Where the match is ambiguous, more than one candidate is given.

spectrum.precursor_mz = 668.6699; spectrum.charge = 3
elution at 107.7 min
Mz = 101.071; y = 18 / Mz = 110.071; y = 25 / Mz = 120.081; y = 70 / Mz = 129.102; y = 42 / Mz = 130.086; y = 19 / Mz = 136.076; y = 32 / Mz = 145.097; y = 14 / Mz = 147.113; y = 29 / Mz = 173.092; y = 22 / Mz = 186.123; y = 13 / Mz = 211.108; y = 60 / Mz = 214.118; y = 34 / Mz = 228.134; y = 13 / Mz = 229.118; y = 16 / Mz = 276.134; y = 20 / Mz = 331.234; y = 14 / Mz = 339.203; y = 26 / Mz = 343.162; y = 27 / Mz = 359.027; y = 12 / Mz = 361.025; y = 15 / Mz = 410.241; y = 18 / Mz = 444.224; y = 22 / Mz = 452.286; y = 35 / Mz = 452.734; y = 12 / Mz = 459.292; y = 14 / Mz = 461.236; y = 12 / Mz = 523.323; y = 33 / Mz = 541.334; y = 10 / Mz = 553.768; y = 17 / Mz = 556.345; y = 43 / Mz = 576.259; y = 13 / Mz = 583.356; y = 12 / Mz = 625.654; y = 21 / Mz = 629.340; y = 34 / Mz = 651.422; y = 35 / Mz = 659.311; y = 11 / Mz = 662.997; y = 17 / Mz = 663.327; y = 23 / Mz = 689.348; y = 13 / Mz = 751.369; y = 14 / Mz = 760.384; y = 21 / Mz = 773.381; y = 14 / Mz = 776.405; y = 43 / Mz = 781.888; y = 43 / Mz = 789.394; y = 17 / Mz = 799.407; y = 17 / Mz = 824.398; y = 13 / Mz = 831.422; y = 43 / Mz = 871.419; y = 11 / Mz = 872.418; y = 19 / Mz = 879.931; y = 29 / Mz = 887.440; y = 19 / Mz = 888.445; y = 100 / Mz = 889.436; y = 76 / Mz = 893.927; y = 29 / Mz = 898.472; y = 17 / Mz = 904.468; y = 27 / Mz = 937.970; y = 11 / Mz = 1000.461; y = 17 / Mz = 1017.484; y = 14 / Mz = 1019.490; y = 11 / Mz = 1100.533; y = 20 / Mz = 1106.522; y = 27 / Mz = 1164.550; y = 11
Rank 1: [Acetyl]-SVNVNRSVSDQFYRYK, probability 0.99
Elemental formula: C88H134N26O28
Theoretical neutral mass: 2002.9861 Da
Error: +0.9 ppm
Backbone bonds with an ion: 11 of 15
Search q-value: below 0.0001
Organism: Homo sapiens
Observed mass: 2002.988 Da
Order taken from the database: N5-S7, Y13-Y15
What each peak is: 147.113 (y1); 629.340 (y4); 776.405 (y5); 904.468 (y6); 452.734 (y6++); 1019.490 (y7); 1106.522 (y8); 553.768 (y8++); 781.888 (y12++); 831.422 (y13++); 888.445 (y14++); 937.970 (y15++); 625.654 (y15+++); 229.118 (b2); 343.162 (b3); 799.407 (b7); 898.472 (b8); 1100.533 (b10); 129.102 (y1-H2O); 130.086 (y1-NH3); 887.440 (y6-NH3); 444.224 (y6-NH3++); 773.381 (y12-NH3++); 879.931 (y14-NH3++); 211.108 (b2-H2O); 662.997 (p-NH3+++); 186.123 (int(VN-CO)); 214.118 (int(VN)); 276.134 (int(QF)); 101.071 (imm(Q)); 120.081 (imm(F)); 136.076 (imm(Y)); 663.327 (p-NH3+++ iso1)

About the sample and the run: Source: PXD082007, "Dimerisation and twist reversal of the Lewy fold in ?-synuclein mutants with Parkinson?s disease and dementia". The sample was sourced from Homo sapiens. Experimental condition: material: brain; extract: sarkosyl-insoluble fraction; clinical group: Parkinson's disease; method: label-free LC-MS/MS, Q Exactive Plus. enzyme=trypsin. These are HCD spectra.